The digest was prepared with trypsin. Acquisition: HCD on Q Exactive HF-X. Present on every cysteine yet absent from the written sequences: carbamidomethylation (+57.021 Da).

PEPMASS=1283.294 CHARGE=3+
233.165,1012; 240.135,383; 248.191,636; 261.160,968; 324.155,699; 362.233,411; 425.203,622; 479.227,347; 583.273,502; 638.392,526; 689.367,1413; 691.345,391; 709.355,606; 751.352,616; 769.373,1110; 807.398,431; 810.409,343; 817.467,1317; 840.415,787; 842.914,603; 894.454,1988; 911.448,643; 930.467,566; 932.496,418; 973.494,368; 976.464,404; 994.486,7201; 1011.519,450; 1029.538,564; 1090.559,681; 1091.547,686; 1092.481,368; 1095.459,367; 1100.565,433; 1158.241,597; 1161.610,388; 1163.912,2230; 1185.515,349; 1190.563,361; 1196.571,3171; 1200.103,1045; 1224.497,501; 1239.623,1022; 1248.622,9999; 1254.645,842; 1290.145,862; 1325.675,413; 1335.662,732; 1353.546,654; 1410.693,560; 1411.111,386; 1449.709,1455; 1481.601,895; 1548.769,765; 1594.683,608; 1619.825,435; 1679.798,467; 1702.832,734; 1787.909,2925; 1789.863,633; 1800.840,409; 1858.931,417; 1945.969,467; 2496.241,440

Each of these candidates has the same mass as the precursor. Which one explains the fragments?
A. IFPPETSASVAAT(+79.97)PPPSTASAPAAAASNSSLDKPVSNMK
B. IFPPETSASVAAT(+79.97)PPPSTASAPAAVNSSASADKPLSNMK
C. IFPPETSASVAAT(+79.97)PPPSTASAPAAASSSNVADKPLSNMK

B - IFPPETSASVAAT(+79.97)PPPSTASAPAAVNSSASADKPLSNMK.

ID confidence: 85%
Close rivals: IFPPETSASVAATPPPS(+79.97)TASAPAAVNSSASADKPLSNMK 10%
Labelled peaks (top candidate): 1248.622 y12 | 1196.571 y37^3 | 1787.909 y18 | 894.454 y18^2 | 1449.709 y14 | 689.367 y6 | 817.467 y7 | 1200.103 y25^2 | 1239.623 y26-H2O^2 | 233.165 a2 | 261.160 b2 | 1290.145 y27-H3PO4^2 | 1254.645 b13-H3PO4 | 1548.769 y15 | 1335.662 y13 | 324.155 internal-PPE | 1090.559 y10 | 425.203 internal-PPET | 930.467 b9 | 1029.538 b10 | 1410.693 y30-H3PO4^2 | 583.273 internal-PPETSA | 1945.969 y20 | 1011.519 b10-H2O | 2496.241 y26 | 1619.825 y16 | 1100.565 b11 | 932.496 y8 | 1858.931 y19 | 1325.675 y28-H3PO4^2 | 1161.610 y11 | 240.135 internal-APA | 973.494 y20^2 | 479.227 y4 | 810.409 y16^2